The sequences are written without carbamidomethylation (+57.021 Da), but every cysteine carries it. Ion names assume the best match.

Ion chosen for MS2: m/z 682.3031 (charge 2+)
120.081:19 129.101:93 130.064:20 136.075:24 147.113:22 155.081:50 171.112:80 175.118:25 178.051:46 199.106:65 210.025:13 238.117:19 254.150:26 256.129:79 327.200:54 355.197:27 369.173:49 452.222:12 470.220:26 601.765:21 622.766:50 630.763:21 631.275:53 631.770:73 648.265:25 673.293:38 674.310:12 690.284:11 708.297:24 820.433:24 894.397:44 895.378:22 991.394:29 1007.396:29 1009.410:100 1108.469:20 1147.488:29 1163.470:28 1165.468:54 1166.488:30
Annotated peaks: none made
Likeliest peptide: unknown

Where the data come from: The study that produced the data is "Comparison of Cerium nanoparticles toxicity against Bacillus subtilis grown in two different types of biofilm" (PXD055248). The sample originates from Bacillus subtilis. Sample conditions: strain: NCIB3610. Digestion enzyme: trypsin. Tandem mass spectra were obtained on Q Exactive.